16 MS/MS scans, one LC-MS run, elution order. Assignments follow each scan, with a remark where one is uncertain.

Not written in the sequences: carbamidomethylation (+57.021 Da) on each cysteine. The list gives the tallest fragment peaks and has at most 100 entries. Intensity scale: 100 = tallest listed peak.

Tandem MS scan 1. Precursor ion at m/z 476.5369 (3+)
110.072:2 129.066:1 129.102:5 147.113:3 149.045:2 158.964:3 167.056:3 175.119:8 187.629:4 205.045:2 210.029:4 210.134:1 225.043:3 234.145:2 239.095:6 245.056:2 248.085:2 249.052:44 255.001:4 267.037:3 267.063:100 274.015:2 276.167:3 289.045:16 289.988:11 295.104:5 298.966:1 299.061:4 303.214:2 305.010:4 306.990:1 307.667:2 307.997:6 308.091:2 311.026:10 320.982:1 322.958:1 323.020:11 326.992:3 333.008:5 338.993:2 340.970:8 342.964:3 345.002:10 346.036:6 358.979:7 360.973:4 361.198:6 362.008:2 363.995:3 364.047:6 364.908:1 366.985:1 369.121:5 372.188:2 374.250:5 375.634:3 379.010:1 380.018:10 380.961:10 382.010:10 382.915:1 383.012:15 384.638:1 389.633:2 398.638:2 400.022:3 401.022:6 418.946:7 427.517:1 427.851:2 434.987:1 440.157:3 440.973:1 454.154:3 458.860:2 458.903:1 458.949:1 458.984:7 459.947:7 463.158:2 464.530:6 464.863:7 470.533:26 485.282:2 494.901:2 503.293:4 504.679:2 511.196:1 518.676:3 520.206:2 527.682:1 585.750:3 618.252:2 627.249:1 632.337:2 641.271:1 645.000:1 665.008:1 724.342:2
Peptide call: EQLEEEEEAKR + a calcium ion in place of two protons (+37.947 Da) (site open) [toss-up]
What each peak is:
y1: 175.119
y2: 303.214
y3: 374.250
y3(2+): 187.629
y4: 503.293
y5: 632.337
y9(2+): 585.750
b10(2+): 627.249
y4-18: 485.282
y5-18(2+): 307.667
y6-18(2+): 372.188
y8-18(2+): 520.206
y10-17(2+): 641.271
precursor-18(3+): 470.533

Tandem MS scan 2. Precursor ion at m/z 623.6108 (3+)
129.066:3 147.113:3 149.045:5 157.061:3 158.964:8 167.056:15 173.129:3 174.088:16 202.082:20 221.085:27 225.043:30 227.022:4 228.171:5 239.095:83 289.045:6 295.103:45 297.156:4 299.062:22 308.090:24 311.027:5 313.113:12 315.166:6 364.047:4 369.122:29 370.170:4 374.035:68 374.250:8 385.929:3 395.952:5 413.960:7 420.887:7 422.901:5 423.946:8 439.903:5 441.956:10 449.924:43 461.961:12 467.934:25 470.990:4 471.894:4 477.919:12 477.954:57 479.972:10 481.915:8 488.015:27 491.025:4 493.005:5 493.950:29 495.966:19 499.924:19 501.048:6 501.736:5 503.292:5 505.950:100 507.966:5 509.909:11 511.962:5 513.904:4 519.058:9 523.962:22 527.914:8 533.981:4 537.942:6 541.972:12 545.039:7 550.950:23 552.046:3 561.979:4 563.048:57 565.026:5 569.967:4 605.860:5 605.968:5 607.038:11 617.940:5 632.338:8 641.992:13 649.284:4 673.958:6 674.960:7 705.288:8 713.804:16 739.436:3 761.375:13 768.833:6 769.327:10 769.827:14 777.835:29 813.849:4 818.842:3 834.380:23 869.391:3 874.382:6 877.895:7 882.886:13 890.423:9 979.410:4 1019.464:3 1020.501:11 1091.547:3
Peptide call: NSLQEQQEEEEEARK and a sodium ion in place of a proton (+21.982 Da), position not fixed by the fragments [very likely]
Protein match: Myosin-10 (Myh10, Q61879)
Taxon: Mus musculus
What each peak is:
y1: 147.113
y3: 374.250
y4: 503.292
y5: 632.338
y6: 761.375
y7: 890.423
y10(2+): 649.284
y11(2+): 713.804
y12(2+): 777.835
y13(2+): 834.380
y14(2+): 877.895
b2: 202.082
b3: 315.166
b8: 979.410
y11-17(2+): 705.288
y12-18(2+): 768.833
y12-17(2+): 769.327
y14-17(2+): 869.391
b3-18: 297.156
a2: 174.088
precursor-17(3+): 617.940
y12-17(2+) 13C: 769.827

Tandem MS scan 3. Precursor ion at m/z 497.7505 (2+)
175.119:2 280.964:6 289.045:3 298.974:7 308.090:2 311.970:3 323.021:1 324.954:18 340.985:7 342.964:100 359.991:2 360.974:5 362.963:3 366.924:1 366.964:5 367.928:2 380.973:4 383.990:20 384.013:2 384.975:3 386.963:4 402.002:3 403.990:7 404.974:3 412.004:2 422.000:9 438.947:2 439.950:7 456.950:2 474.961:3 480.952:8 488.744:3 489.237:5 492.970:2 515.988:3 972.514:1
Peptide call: unknown

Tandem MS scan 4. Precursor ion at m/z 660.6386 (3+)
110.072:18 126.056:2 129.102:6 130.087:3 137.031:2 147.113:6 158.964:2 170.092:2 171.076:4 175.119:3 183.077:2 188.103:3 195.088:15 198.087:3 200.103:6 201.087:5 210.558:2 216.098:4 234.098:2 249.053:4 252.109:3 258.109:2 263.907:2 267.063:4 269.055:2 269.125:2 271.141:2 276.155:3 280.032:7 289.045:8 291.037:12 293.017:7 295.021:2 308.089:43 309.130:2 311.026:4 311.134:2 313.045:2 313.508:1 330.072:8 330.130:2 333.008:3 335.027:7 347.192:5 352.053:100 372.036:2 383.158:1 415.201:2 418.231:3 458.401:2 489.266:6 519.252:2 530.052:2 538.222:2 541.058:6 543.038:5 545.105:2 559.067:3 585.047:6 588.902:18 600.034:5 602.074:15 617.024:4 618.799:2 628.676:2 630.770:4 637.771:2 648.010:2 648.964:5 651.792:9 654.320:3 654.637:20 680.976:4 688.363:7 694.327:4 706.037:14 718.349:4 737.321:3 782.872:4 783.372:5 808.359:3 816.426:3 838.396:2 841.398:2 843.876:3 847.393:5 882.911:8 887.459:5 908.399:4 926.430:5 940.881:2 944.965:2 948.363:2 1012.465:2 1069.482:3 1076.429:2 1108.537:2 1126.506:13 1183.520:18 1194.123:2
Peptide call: not identified

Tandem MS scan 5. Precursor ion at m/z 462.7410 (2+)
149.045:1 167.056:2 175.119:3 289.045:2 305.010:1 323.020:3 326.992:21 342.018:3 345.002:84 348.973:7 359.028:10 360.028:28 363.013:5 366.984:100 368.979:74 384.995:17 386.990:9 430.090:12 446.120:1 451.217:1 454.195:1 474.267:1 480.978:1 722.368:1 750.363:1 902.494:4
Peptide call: unassigned

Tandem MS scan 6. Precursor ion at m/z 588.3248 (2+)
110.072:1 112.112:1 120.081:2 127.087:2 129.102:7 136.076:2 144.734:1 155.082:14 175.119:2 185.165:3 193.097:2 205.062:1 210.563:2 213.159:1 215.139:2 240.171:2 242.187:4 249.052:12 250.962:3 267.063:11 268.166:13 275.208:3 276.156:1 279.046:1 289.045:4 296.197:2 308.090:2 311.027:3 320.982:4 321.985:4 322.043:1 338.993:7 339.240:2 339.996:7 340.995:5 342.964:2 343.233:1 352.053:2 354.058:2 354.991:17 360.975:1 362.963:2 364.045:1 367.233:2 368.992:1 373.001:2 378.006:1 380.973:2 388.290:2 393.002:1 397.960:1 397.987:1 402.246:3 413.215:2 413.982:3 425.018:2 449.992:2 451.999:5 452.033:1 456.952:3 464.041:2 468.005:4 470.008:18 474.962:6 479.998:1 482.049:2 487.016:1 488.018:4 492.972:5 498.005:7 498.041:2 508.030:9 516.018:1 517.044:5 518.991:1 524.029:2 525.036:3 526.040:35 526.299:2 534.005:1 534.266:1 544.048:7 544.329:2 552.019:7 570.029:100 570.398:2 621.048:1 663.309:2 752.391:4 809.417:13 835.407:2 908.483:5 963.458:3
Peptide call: (+26)-AGLVGPELHEK [long shot]
What each peak is:
y2: 276.156
y3: 413.215
y4: 526.299
y6: 752.391
y7: 809.417
y8: 908.483
b2: 155.082
b3: 268.166
b4: 367.233
y1-18: 129.102
a2: 127.087
a3: 240.171
a4: 339.240
Imm-H: 110.072

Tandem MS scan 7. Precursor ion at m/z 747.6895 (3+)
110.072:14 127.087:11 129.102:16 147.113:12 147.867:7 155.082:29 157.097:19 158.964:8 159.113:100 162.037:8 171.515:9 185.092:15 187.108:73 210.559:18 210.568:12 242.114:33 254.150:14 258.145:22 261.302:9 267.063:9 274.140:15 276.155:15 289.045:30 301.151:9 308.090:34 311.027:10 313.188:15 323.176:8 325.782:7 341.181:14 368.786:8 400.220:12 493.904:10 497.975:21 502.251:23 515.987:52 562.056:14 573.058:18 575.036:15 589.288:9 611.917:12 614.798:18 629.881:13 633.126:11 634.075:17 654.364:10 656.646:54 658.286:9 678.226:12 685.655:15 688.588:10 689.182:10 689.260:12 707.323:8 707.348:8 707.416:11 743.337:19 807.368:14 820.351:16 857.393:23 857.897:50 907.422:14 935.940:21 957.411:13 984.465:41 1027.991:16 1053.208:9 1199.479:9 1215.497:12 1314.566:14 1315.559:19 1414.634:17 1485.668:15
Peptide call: SVSPGVTQ(deam)AVVEEHCASPEEK [toss-up] / SVSPGVTQAVVEEHCASPEEK at M+1 [long shot]
The extra dalton could be deamidation or an isotope peak.
What each peak is, assuming the first:
y1: 147.113
y2: 276.155
y4: 502.251
y5: 589.288
y7: 820.351
y8: 957.411
y10: 1215.497
y11: 1314.566
y12(2+): 707.323
y14(2+): 807.368
y15(2+): 857.897
y16(2+): 907.422
y17(2+): 935.940
y18(2+): 984.465
y19(3+): 685.655
b2: 187.108
b3: 274.140
y1-18: 129.102
y2-18: 258.145
a2: 159.113
internal SPG: 242.114
internal PGV: 254.150
internal VSPG: 341.181
Imm-H: 110.072
y11 13C: 1315.559

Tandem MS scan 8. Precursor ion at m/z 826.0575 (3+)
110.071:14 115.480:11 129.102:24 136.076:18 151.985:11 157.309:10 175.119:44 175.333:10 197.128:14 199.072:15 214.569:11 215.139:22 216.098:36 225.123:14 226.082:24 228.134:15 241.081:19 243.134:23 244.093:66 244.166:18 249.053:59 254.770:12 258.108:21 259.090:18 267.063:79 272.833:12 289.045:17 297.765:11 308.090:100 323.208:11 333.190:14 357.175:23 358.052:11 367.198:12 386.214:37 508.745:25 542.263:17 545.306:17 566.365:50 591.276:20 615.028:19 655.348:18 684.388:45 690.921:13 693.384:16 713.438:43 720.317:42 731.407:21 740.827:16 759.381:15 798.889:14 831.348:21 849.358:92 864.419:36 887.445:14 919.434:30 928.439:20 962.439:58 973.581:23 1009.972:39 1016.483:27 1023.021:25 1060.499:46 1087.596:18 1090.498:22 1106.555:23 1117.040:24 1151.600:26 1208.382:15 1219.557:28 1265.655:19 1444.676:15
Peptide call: NELTYQMEQDHN(deam)LQSVLQER [toss-up] / NELTYQMEQDHNLQ(deam)SVLQER [long shot]
Positional isomers that this scan does not fully resolve.
Protein match: ATP-dependent RNA helicase A (Dhx9, O70133)
Taxon: Mus musculus
What each peak is, assuming the first:
y1: 175.119
y4: 545.306
y6: 731.407
y13(2+): 798.889
y14(2+): 864.419
y15(2+): 928.439
y16(2+): 1009.972
y17(2+): 1060.499
y18(2+): 1117.040
b2: 244.093
b3: 357.175
y15-18(2+): 919.434
b2-18: 226.082
a2: 216.098
Imm-H: 110.071
Imm-Y: 136.076

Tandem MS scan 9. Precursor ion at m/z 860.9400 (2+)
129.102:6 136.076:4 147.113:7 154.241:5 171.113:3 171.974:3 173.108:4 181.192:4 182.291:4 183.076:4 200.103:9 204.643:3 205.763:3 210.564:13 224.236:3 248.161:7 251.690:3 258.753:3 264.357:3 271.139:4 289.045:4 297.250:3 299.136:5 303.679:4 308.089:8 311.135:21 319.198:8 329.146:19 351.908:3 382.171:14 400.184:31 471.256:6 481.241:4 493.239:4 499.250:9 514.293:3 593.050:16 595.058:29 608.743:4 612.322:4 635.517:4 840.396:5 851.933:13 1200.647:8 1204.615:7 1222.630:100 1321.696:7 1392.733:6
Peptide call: EAQAVPATLQELEATK plus a sodium ion in place of a proton (+21.982 Da), site not determined [toss-up]
What each peak is:
y1: 147.113
y2: 248.161
y3: 319.198
y11: 1222.630
y12: 1321.696
y13: 1392.733
b3: 329.146
b4: 400.184
b5: 499.250
y1-18: 129.102
y11-18: 1204.615
b2-18: 183.076
b3-18: 311.135
b4-18: 382.171
b5-18: 481.241
a5: 471.256
precursor-18(2+): 851.933
internal AV: 171.113
internal AQ: 200.103
internal AQA: 271.139

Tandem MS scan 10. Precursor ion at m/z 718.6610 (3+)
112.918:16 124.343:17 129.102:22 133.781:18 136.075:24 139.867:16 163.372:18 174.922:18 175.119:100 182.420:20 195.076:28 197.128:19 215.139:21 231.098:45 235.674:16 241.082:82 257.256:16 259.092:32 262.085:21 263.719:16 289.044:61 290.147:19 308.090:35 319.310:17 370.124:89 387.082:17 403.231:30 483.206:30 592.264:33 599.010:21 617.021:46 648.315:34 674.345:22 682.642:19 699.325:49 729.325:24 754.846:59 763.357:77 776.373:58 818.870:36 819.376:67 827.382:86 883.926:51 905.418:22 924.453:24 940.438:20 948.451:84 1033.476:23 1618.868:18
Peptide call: unknown

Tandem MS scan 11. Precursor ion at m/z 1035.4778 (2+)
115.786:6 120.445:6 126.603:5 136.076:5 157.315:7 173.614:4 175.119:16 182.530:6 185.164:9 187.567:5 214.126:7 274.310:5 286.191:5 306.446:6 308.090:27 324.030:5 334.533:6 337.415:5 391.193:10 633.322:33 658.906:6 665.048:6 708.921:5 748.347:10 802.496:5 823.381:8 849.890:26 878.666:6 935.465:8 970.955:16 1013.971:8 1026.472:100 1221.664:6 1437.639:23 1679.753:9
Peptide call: unidentified

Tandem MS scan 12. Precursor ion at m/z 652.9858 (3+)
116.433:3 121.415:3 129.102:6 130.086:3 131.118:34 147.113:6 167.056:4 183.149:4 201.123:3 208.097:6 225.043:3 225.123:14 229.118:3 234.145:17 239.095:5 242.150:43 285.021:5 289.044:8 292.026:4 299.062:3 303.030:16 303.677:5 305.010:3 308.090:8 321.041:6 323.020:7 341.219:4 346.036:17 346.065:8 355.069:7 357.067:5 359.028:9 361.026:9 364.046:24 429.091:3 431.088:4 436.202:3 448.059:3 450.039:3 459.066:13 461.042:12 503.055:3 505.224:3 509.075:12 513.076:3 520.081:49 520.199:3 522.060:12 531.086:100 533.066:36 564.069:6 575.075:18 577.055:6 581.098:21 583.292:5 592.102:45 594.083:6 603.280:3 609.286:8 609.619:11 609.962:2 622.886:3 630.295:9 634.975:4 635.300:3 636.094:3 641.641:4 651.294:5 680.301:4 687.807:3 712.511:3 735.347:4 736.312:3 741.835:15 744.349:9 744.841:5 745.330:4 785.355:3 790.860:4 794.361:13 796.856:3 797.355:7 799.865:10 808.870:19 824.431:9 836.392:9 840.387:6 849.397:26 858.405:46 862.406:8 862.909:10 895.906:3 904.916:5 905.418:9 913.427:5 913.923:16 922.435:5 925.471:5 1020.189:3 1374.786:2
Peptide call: LQVELDSVTGLLSQSDSK with a calcium ion in place of two protons (+37.947 Da); the site is not settled [very likely]
Protein match: Myosin-9 (Myh9, Q8VDD5)
Taxon: Mus musculus
What each peak is:
y1: 147.113
y2: 234.145
y4: 436.202
y6: 651.294
y13(2+): 687.807
y14(2+): 744.349
y15(2+): 808.870
y16(2+): 858.405
b2: 242.150
b3: 341.219
b6: 736.312
y1-18: 129.102
y1-17: 130.086
y14-18(2+): 735.347
y15-18(2+): 799.865
y16-18(2+): 849.397
y17-18(2+): 913.427
y17-17(2+): 913.923
b2-17: 225.123

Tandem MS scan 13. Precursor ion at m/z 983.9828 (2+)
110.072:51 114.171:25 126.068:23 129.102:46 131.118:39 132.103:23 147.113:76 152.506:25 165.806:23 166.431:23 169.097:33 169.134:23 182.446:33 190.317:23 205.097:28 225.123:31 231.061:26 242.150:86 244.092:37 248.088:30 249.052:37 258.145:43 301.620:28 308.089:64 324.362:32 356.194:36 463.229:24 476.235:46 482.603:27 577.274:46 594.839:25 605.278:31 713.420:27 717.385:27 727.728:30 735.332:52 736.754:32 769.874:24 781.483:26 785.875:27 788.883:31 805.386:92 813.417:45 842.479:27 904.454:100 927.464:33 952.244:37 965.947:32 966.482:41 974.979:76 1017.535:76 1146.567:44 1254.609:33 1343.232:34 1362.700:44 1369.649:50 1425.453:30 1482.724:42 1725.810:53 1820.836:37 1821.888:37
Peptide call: LQNELDNVSTLLEEAEK plus a sodium ion in place of a proton (+21.982 Da), site not determined [very likely]
Protein match: Myosin-10 (Myh10, Q61879)
Taxon: Mus musculus
What each peak is:
y1: 147.113
y4: 476.235
y5: 605.278
y12: 1369.649
y13: 1482.724
y15: 1725.810
b2: 242.150
b3: 356.194
b6: 735.332
b12: 1362.700
b16: 1820.836
y1-18: 129.102
y2-18: 258.145
b2-17: 225.123
precursor-18(2+): 974.979

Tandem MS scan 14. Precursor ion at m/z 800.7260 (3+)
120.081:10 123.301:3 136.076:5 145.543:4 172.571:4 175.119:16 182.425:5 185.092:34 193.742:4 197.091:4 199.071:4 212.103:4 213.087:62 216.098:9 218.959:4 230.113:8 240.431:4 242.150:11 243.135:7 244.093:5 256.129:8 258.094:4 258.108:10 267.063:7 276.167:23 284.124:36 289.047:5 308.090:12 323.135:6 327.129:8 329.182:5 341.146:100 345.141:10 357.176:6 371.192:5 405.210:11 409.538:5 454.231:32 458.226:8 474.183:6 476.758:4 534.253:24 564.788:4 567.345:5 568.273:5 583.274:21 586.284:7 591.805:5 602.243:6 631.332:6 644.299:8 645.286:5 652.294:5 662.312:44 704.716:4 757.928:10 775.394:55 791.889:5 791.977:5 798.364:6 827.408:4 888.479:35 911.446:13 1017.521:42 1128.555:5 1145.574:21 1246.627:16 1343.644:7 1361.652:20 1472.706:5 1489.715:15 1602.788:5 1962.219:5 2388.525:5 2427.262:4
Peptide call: (+26)-DAAGLESQLQDTQELLQEETR [very likely]
Modified residues: an acetaldehyde adduct on the N-terminus
Precursor mass error: +4.6 ppm
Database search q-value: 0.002
Protein match: Myosin-10 (Myh10, Q61879)
Taxon: Mus musculus
What each peak is:
y1: 175.119
y2: 276.167
y3: 405.210
y4: 534.253
y5: 662.312
y6: 775.394
y7: 888.479
y8: 1017.521
y9: 1145.574
y10: 1246.627
y11: 1361.652
y12: 1489.715
y13: 1602.788
b2: 213.087
b3: 284.124
b4: 341.146
b5: 454.231
b6: 583.274
b8: 798.364
b9: 911.446
y5-18: 644.299
y5-17: 645.286
y9-17: 1128.555
y11-18: 1343.644
b4-18: 323.135
b7-18: 652.294
a2: 185.092
a3: 256.129
internal TQ-18: 212.103
internal SQ: 216.098
internal TQ: 230.113
internal QL: 242.150
internal LE: 243.135
internal QD: 244.093
internal QE: 258.108
internal ESQ-18: 327.129
internal SQL: 329.182
internal ESQ: 345.141
internal LQD: 357.176
internal QEL: 371.192
internal LESQ: 458.226
internal DTQE: 474.183

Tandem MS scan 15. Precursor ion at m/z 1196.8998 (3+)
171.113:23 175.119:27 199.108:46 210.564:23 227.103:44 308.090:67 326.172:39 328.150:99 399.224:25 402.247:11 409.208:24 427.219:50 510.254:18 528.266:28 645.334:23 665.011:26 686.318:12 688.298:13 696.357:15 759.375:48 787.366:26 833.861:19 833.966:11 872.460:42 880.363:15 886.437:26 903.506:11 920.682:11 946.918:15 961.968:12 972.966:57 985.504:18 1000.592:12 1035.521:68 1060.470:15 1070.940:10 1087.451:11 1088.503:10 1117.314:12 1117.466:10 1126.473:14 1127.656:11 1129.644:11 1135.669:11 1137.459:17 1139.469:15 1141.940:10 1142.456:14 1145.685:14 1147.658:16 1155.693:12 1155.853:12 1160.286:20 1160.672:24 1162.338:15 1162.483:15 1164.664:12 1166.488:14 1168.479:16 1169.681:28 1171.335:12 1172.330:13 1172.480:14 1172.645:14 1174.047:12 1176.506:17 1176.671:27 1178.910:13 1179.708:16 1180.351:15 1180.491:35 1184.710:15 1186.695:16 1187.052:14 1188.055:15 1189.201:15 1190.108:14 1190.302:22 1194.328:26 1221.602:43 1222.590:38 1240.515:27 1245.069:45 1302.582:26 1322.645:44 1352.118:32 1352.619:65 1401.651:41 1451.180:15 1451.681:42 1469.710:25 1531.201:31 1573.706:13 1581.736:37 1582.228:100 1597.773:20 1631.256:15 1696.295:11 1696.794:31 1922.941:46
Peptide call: TPEVTCVVVDVSQDDPEVQFTWYINNEQVR + a sodium ion in place of a proton (+21.982 Da) (site open) [very likely]
What each peak is:
y1: 175.119
y3: 402.247
y5: 645.334
y6: 759.375
y7: 872.460
y8: 1035.521
y9: 1221.602
y10: 1322.645
y11: 1469.710
y12: 1597.773
y15: 1922.941
y15(2+): 961.968
y20(2+): 1245.069
y21(2+): 1302.582
y22(2+): 1352.118
y23(2+): 1401.651
y24(2+): 1451.180
y25(2+): 1531.201
y26(2+): 1581.736
y27(2+): 1631.256
b2: 199.108
b3: 328.150
b4: 427.219
b5: 528.266
b6: 688.298
b7: 787.366
b8: 886.437
b9: 985.504
b4-18: 409.208
b5-18: 510.254
a2: 171.113
a4: 399.224
internal PE: 227.103
internal PEV: 326.172
internal PEVTCV: 686.318
y22(2+) 13C: 1352.619
y24(2+) 13C: 1451.681
y26(2+) 13C: 1582.228

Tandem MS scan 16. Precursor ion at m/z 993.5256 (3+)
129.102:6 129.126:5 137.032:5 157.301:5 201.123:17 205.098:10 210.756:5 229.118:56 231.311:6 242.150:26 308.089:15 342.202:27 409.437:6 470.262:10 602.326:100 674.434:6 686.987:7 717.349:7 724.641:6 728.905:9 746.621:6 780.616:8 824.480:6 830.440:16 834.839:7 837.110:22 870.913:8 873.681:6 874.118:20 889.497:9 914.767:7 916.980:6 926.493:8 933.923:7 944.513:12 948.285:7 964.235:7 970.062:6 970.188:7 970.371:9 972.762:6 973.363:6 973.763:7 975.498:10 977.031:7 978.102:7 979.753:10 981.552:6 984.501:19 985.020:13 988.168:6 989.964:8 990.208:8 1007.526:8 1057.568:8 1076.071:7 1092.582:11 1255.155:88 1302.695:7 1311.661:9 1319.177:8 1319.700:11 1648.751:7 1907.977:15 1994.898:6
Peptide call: DLLQPEVAVALLEAQAGTGHIIDPATSAR + a sodium ion in place of a proton (+21.982 Da) (site open) [toss-up]
What each peak is:
y6: 602.326
y7: 717.349
y8: 830.440
y20(2+): 1007.526
y22(2+): 1092.582
y25(2+): 1255.155
y26(2+): 1319.177
b2: 229.118
b3: 342.202
b4: 470.262
y9-17: 926.493
a2: 201.123
internal LQ: 242.150

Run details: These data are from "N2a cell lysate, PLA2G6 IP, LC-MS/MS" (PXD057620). Species: Mus musculus. Conditions of this sample: strain: N2a; material: cell lysate; treatment: IgG control pull-down; medium: DMEM with 10% fetal bovine serum; extract: co-immunoprecipitation, in-gel trypsin digest. The peptides result from digestion with trypsin. Run on Q Exactive, fragmented with HCD.